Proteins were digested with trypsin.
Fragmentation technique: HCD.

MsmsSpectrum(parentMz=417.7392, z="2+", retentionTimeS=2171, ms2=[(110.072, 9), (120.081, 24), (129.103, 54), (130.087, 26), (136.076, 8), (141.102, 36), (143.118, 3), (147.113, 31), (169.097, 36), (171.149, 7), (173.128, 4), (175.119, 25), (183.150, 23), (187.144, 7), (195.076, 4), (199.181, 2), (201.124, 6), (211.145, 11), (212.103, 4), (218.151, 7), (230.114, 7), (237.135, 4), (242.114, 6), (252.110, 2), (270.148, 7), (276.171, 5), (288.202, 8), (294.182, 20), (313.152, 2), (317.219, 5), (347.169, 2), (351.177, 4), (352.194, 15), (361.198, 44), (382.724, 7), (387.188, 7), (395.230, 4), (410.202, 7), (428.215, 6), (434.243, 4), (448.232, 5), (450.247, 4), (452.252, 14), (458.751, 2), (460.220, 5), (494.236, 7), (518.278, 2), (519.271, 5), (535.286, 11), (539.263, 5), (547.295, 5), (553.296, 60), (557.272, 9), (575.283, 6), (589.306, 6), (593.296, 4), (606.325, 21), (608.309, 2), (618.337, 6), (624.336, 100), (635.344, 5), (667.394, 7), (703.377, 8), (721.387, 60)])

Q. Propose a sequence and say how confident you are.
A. LPATGTFK
How sure: secure

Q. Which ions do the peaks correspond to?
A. 624.34 [y(6)], 553.30 [y(5)], 721.39 [y(7)], 129.10 [y(1)-18], 361.20 [y(7)^2], 169.10 [internal-PA], 141.10 [internal-PA-28], 147.11 [y(1)], 130.09 [y(1)-17], 120.08 [immonium F], 183.15 [a(2)], 606.33 [y(6)-18], 294.18 [y(2)], 352.19 [y(7)-18^2], 452.25 [y(4)], 211.15 [b(2)], 535.29 [y(5)-18], 703.38 [y(7)-18], 270.15 [internal-PAT], 230.11 [internal-ATG], 575.28 [internal-PATGTF], 428.22 [internal-PATGT], 276.17 [y(2)-18], 395.23 [y(3)], 434.24 [y(4)-18], 212.10 [internal-ATG-18]

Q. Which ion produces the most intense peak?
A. Peak m/z 624.336 -> y(6): the last 6 residues (ATGTFK), charge 1+.

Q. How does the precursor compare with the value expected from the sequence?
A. The computed m/z is 417.7396; the error is therefore -1.0 ppm.

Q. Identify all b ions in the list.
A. b2.

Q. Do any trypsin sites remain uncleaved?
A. No missed sites.